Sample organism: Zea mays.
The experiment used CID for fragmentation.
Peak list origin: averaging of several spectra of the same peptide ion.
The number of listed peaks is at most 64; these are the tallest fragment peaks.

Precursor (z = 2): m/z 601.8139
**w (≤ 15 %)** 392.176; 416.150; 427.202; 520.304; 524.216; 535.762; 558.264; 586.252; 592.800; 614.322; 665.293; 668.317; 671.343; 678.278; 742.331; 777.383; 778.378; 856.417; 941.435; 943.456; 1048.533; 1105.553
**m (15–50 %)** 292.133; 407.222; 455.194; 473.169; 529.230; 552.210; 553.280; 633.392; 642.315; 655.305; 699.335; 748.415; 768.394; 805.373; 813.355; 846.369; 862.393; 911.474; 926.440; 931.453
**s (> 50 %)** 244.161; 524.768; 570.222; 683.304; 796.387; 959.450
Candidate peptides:
- PGHYDILYPK (near certain, 99%)
Theoretical neutral mass: 1201.6132 Da | Explained intensity: 78% | Backbone bonds with an ion: 8 of 9 | Order not shown by the fragments: P9-K10
Peak identities:
m/z 244.161: y2
m/z 292.133: b3
m/z 392.176: int(YDI)
m/z 407.222: y3
m/z 416.150: int(HYD)
m/z 427.202: a4
m/z 455.194: b4
m/z 473.169: int(GHYD)
m/z 520.304: y4
m/z 524.768: y8++
m/z 529.230: int(HYDI)
m/z 552.210: b5-H2O
m/z 553.280: y9++
m/z 570.222: b5
m/z 592.800: precursor-H2O++
m/z 633.392: y5
m/z 655.305: a6
m/z 665.293: b6-H2O
m/z 683.304: b6
m/z 748.415: y6
m/z 768.394: a7
m/z 778.378: b7-H2O
m/z 796.387: b7
m/z 911.474: y7
m/z 931.453: a8
m/z 941.435: b8-H2O
m/z 959.450: b8
m/z 1048.533: y8
m/z 1105.553: y9